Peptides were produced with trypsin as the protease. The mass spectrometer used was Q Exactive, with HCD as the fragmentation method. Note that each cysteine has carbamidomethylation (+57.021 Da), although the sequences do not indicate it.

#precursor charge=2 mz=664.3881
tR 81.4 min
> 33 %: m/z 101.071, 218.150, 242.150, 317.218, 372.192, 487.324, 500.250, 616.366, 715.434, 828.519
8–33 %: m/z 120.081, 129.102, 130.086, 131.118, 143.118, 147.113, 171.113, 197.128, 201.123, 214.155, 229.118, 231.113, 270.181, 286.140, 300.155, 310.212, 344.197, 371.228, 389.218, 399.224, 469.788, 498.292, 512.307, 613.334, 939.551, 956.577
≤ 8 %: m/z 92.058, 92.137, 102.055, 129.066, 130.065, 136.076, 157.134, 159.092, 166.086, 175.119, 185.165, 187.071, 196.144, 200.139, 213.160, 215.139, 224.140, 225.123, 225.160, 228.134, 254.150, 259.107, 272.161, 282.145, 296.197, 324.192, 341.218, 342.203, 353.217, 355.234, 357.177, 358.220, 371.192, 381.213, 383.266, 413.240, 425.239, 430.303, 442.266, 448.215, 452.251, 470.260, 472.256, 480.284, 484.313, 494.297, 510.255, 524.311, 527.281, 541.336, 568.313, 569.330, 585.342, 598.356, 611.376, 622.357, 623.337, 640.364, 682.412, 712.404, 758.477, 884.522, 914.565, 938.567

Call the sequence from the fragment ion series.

Neutral mass 1326.762 Da (precursor m/z 664.3881, 2+).

With water plus a proton (19.018) as the starting point, the y ladder from the C-terminus reads:
y1 147.113: +128.095 = K
y2 218.150: +71.037 = A
y3 317.218: +99.068 = V
y4 430.303: +113.085 = L/I
y5 487.324: +57.021 = G
y6 616.366: +129.042 = E
y7 715.434: +99.068 = V
y8 828.519: +113.085 = L/I
y9 956.577: +128.058 = Q
Last y -> MH+ (whole peptide): 371.19 = residues not identified by this step

From the N-terminus, the b series, with one proton (1.007) as its origin:
b2 259.107: +258.100 = perhaps E + E
b3 372.192: +113.085 = L/I
b4 500.250: +128.058 = Q
b5 613.334: +113.084 = L/I
b6 712.404: +99.070 = V

Partial sequence: <gap 258.100>LQLVEGLVAK. L is written for L/I.

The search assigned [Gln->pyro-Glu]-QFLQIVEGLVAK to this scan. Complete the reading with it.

258.100 Da is [Gln->pyro-Glu]-QF, whose residues add up to 258.100.
The whole peptide comes to 1326.755 Da, against 1326.762 measured.

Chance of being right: 99%
Fragment assignments: 101.071 = imm. Q | 102.055 = imm. E | 120.081 = imm. F | 129.102 = y1-H2O | 130.086 = y1-NH3 | 143.118 = internal-GL-CO | 147.113 = y1 | 171.113 = internal-GL | 185.165 = internal-IV-CO | 187.071 = internal-EG | 200.139 = y2-H2O | 201.123 = y2-NH3 | 213.160 = internal-IV | 214.155 = internal-LQ-CO | 218.150 = y2 | 229.118 = internal-VE | 231.113 = a2 | 242.150 = internal-LQ | 259.107 = b2 | 270.181 = internal-GLV | 282.145 = internal-EGL-H2O | 286.140 = internal-VEG | 300.155 = internal-EGL | 317.218 = y3 | 324.192 = internal-IVE-H2O | 341.218 = internal-QIV | 342.203 = internal-IVE | 344.197 = a3 | 355.234 = internal-LQI | 358.220 = y7++ | 372.192 = b3 | 389.218 = internal-FLQ | 399.224 = internal-IVEG | 430.303 = y4 | 469.788 = y9-H2O++ | 470.260 = internal-QIVE | 472.256 = a4 | 487.324 = y5 | 500.250 = b4 | 585.342 = a5 | 598.356 = y6-H2O | 613.334 = b5 | 616.366 = y6 | 712.404 = b6 | 715.434 = y7 | 828.519 = y8 | 938.567 = y9-H2O | 939.551 = y9-NH3 | 956.577 = y9